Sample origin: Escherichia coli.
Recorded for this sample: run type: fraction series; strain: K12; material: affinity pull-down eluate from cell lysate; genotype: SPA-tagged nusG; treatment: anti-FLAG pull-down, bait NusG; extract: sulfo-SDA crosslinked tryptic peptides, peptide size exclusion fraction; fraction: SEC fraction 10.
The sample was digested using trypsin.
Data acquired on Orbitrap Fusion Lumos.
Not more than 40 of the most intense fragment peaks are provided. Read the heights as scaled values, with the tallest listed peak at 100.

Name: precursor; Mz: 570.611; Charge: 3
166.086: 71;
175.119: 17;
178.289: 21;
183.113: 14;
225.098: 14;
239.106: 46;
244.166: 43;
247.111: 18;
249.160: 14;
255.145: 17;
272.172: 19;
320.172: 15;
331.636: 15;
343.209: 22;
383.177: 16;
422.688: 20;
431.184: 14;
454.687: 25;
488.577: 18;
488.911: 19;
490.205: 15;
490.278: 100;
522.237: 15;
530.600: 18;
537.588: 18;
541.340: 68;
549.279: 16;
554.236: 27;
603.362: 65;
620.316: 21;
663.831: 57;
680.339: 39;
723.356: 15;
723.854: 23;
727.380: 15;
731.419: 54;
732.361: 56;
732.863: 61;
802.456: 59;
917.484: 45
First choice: VM[Oxidation]HSGAGHDAQIFAPR
Conf.: confident, 99%
Elemental formula: C73H112N24O22S
Theoretical neutral mass: 1708.8104 Da
Matched intensity: 67%
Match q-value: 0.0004
Protein: Allantoate amidohydrolase (allC, P77425)
Position in protein: 351-366
Organism: Escherichia coli
Observed mass: 1708.811 Da
Order not shown by the fragments: G5-H8
Matched peaks: {"490.28": "y4", "603.36": "y5", "732.86": "y14²⁺ iso1", "802.46": "y7", "663.83": "y13²⁺", "732.36": "y14²⁺", "731.42": "y6", "917.48": "y8", "554.24": "b11²⁺", "454.69": "b9²⁺", "723.85": "y14-NH3²⁺", "343.21": "y3", "620.32": "y12²⁺", "272.17": "y2", "488.91": "y14³⁺ iso1", "247.11": "b2", "488.58": "y14³⁺", "537.59": "y15³⁺", "255.15": "y2-NH3", "175.12": "y1", "549.28": "precursor-CH4SO³⁺", "723.36": "y14-H2O²⁺", "320.17": "b3-CH4SO", "490.21": "b10²⁺", "183.11": "b2-CH4SO", "225.10": "int(HS)"}